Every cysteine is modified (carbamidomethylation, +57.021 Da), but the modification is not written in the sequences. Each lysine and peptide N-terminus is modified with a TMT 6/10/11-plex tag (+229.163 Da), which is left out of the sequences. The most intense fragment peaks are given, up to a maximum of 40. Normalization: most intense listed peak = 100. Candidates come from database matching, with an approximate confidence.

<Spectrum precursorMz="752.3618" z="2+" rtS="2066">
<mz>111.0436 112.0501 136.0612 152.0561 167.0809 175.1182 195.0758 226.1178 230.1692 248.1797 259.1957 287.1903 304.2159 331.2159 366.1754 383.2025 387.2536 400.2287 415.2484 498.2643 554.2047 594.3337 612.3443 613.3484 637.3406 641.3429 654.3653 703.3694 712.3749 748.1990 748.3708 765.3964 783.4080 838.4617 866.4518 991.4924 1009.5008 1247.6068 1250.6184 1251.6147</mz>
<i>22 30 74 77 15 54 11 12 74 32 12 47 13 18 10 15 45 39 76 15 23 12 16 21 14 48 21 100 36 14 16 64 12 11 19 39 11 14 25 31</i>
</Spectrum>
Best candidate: GQPEPGAAS(+79.97)PQR (0.99)
Modifications: phosphorylation on S9 | Chemical formula: C57[13C]4H100N18[15N]O23P | Error: +0.6 ppm | Share of listed intensity explained: 55% | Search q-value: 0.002 | From protein: Coiled-coil domain-containing protein 86 (CCDC86, Q9H6F5) | Taxon: Homo sapiens | Precursor neutral mass: 1502.709 Da | Termini: one end was not made by the enzyme
Peak labels:
175.12,y1
226.12,int. QP
230.17,tag ion
259.20,a1
287.19,b1
383.20,y3-NH3
387.25,a2
400.23,y3
415.25,b2
613.35,a4
641.34,b4
703.37,prec-H3PO4^2
765.40,y8-H3PO4
838.46,a7
866.45,b7
991.49,y10-H3PO4

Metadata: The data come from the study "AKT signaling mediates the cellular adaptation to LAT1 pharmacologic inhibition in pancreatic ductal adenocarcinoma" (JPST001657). Organism: Homo sapiens. The sample was digested using trypsin. The measurements were made on Q Exactive.